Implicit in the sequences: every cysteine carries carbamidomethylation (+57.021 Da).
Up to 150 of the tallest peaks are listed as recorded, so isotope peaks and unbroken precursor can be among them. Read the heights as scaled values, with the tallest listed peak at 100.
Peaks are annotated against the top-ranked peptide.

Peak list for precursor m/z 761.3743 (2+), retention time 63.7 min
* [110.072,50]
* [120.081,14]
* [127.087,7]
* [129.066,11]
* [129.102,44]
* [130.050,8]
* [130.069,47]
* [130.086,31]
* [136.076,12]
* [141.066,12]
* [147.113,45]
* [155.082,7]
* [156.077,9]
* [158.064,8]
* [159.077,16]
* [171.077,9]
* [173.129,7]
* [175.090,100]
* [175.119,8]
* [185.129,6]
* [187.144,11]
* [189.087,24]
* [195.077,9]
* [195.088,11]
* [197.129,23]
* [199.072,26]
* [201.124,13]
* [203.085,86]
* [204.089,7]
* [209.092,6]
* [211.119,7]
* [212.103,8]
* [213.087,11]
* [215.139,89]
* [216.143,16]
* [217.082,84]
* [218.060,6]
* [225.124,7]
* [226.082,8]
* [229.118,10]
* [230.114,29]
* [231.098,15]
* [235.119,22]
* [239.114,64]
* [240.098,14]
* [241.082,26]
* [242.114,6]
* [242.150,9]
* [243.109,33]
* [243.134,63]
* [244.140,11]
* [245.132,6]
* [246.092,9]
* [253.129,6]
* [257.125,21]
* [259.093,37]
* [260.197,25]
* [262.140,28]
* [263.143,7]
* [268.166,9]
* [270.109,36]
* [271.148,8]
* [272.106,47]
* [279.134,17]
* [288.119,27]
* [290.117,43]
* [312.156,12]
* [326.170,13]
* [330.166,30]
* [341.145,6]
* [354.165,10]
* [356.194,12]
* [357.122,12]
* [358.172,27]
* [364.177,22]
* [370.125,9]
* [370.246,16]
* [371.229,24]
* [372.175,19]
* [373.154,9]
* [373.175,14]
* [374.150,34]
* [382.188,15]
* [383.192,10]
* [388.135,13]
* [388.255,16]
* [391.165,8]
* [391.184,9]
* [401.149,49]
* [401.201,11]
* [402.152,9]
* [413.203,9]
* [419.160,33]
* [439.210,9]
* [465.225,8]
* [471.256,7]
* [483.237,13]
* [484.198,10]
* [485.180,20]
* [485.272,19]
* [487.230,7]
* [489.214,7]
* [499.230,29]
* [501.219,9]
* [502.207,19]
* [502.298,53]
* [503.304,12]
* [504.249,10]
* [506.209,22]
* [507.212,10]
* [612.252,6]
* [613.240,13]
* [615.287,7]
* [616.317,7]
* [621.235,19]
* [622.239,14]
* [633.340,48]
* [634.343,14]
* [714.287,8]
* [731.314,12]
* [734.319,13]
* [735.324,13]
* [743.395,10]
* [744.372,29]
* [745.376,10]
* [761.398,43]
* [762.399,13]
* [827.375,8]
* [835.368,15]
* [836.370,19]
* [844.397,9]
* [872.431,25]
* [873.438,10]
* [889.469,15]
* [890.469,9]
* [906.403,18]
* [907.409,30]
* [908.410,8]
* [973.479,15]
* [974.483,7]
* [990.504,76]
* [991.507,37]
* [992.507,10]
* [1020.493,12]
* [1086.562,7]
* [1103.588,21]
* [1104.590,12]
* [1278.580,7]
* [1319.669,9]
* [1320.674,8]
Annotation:
  129.102 y1-H2O
  130.086 y1-NH3
  147.113 y1
  175.090 a2
  203.085 b2
  204.089 b2 iso1
  260.197 y2
  270.109 int ASE-H2O
  272.106 b3-H2O
  288.119 int ASE
  290.117 b3
  312.156 int SEI-H2O
  330.166 int SEI
  356.194 int NQI
  358.172 int TQQ
  370.246 y3-H2O
  371.229 y3-NH3
  374.150 int QMN
  388.255 y3
  391.165 a4
  401.149 b4-H2O
  401.201 int ASEI
  402.152 b4-H2O iso1
  419.160 b4
  471.256 int ITQQ
  485.272 y4-NH3
  487.230 int MNQI
  489.214 int TQQM
  502.207 int QQMN
  502.298 y4
  503.304 y4 iso1
  615.287 b6-H2O
  616.317 y5-NH3
  633.340 y5
  634.343 y5 iso1
  744.372 y6-NH3
  745.376 y6-NH3 iso1
  872.431 y7-NH3
  873.438 y7-NH3 iso1
  973.479 y8-NH3
  974.483 y8-NH3 iso1
  990.504 y8
  991.507 y8 iso1
  992.507 y8 iso2
  1086.562 y9-NH3
  1103.588 y9
  1104.590 y9 iso1
  1319.669 y11
  1320.674 y11 iso1
Leading candidate: MASEITQQMNQIK [99%]
PTMs: none | Molecular formula: C62H108N18O22S2 | Calculated mass: 1520.7327 Da | Explained intensity: 43% | Backbone bonds with an ion: 9 of 12 | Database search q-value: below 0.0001 | From protein: Histidine protein kinase SaeS (saeS, Q99VR8) | Taxon: Staphylococcus aureus | Measured neutral mass: 1520.734 Da | Stretches of unproven order: M1-A2, T6-Q8

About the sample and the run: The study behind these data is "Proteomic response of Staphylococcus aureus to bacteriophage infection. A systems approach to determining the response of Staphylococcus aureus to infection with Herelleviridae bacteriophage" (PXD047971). Source species: Staphylococcus aureus. The sample: strain: SA191REV (sequence type 239); material: cells; medium: LB. Digestion was done with trypsin. Acquired on Q Exactive HF.